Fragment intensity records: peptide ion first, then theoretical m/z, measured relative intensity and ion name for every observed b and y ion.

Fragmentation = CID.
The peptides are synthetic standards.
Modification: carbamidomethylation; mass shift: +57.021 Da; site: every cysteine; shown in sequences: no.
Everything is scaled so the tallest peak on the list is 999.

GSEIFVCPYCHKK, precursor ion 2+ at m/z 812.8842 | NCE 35
(274.103; 70) b3
(275.208; 40) y2
(387.187; 90) b4
(412.267; 60) y3
(416.710; 20) y6^2
(496.726; 40) y7^2
(534.256; 120) b5
(546.260; 30) y8^2
(572.297; 100) y4
(619.794; 160) y9^2
(633.324; 150) b6
(675.784; 100) b11^2
(676.336; 300) y10^2
(735.361; 60) y5
(739.831; 60) b12^2
(740.857; 90) y11^2
(784.373; 80) y12^2
(793.355; 80) b7
(832.413; 689) y6
(992.444; 999) y7
(1053.471; 40) b9
(1091.512; 490) y8
(1213.502; 30) b10
(1238.581; 350) y9
(1350.561; 50) b11
(1351.665; 50) y10
(1478.656; 40) b12

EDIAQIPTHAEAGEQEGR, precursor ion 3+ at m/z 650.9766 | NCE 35
(245.077; 20) b2
(358.161; 20) b3
(373.675; 10) y7^2
(429.198; 20) b4
(489.242; 20) y4
(542.244; 20) y10^2
(557.257; 40) b5
(592.768; 20) y11^2
(603.293; 20) b11^2
(618.284; 20) y5
(638.812; 30) b12^2
(641.295; 999) y12^2
(670.341; 40) b6
(675.306; 50) y6
(697.837; 410) y13^2
(731.844; 10) b14^2
(746.343; 40) y7
(761.866; 150) y14^2
(797.384; 210) y15^2
(853.926; 70) y16^2
(860.395; 10) b16^2

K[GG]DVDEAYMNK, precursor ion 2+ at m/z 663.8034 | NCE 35
(261.156; 270) y2
(313.652; 10) y5^2
(358.172; 350) b2
(392.196; 559) y3
(457.241; 460) b3
(485.221; 10) y8^2
(533.729; 20) b8^2
(555.260; 729) y4
(572.267; 350) b4
(590.751; 50) b9^2
(626.297; 589) y5
(701.310; 230) b5
(755.339; 529) y6
(772.347; 440) b6
(870.366; 859) y7
(935.411; 659) b7
(969.435; 999) y8
(1066.451; 480) b8
(1084.462; 210) y9
(1180.494; 180) b9

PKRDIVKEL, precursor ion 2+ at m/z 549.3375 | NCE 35
(226.155; 10) b2
(261.145; 20) y2
(355.221; 30) b6^2
(382.256; 30) b3
(389.239; 150) y3
(419.269; 519) b7^2
(436.764; 20) y7^2
(483.790; 999) b8^2
(488.308; 40) y4
(497.283; 100) b4
(500.811; 30) y8^2
(601.392; 40) y5
(610.367; 60) b5
(709.436; 370) b6
(716.419; 10) y6
(837.531; 310) b7
(872.520; 30) y7

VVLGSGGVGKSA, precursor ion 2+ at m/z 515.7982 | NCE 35
(177.087; 200) y2
(305.182; 91) y3
(312.228; 200) b3
(362.203; 327) y4
(369.250; 91) b4
(427.758; 200) b10^2
(456.282; 127) b5
(461.272; 91) y5
(466.264; 54) y11^2
(471.274; 999) b11^2
(570.325; 54) b7
(575.315; 254) y7
(662.347; 200) y8
(669.393; 309) b8
(719.368; 890) y9
(726.414; 127) b9
(854.509; 726) b10
(931.521; 18) y11
(941.541; 54) b11

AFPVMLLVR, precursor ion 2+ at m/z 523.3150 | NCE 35
(219.113; 40) b2
(274.187; 30) y2
(387.271; 20) y3
(414.262; 999) y7^2
(500.355; 20) y4
(631.396; 30) y5
(659.359; 10) b6
(772.443; 30) b7
(827.517; 170) y7
(871.511; 20) b8

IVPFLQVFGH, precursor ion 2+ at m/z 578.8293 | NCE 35
(213.160; 217) b2
(570.365; 87) b5
(944.560; 999) b8

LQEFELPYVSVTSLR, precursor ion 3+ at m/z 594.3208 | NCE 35
(242.150; 133) b2
(288.203; 44) y2
(331.695; 44) y6^2
(371.193; 89) b3
(375.235; 67) y3
(381.229; 89) y7^2
(462.761; 44) y8^2
(476.283; 999) y4
(511.287; 511) y9^2
(518.261; 178) b4
(567.830; 577) y10^2
(575.351; 555) y5
(632.351; 67) y11^2
(647.304; 244) b5
(662.383; 666) y6
(705.885; 111) y12^2
(760.388; 488) b6
(761.452; 377) y7
(770.406; 422) y13^2
(834.436; 44) y14^2
(857.440; 89) b7
(924.515; 22) y8
(1020.504; 311) b8
(1021.568; 400) y9
(1119.572; 67) b9
(1206.604; 44) b10

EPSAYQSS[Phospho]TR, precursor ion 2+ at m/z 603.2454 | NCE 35
(175.119; 10) y1
(276.167; 70) y2
(411.163; 40) y6^2
(443.165; 170) y3
(446.682; 20) y7^2
(490.198; 140) y8^2
(530.197; 999) y4
(538.724; 20) y9^2
(548.235; 20) b5
(658.256; 330) y5
(676.294; 20) b6
(821.319; 390) y6
(892.356; 40) y7
(979.388; 20) y8

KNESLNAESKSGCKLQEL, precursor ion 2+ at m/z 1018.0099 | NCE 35
(372.188; 60) b3
(389.203; 20) y3
(459.220; 20) b4
(502.287; 20) y4
(572.304; 50) b5
(630.382; 100) y5
(675.340; 20) y12^2
(686.347; 80) b6
(703.322; 20) b13^2
(757.384; 80) b7
(767.370; 110) b14^2
(788.904; 20) y14^2
(790.413; 40) y6
(823.912; 220) b15^2
(832.420; 60) y15^2
(847.434; 140) y7
(886.427; 250) b8
(887.941; 649) b16^2
(896.941; 130) y16^2
(934.466; 350) y8
(952.463; 999) b17^2
(953.962; 649) y17^2
(973.458; 130) b9
(1062.561; 150) y9
(1101.553; 300) b10
(1149.593; 480) y10
(1188.585; 60) b11
(1245.607; 40) b12
(1278.636; 170) y11
(1349.673; 180) y12
(1405.638; 80) b13
(1463.716; 190) y13
(1533.733; 140) b14
(1576.800; 60) y14
(1646.817; 120) b15
(1663.832; 120) y15
(1774.875; 10) b16
(1792.875; 20) y16

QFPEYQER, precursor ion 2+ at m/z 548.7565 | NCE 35
(175.119; 20) y1
(276.134; 140) b2
(304.162; 60) y2
(411.193; 999) y6^2
(432.220; 110) y3
(484.727; 70) y7^2
(595.283; 100) y4
(724.326; 40) y5
(821.379; 519) y6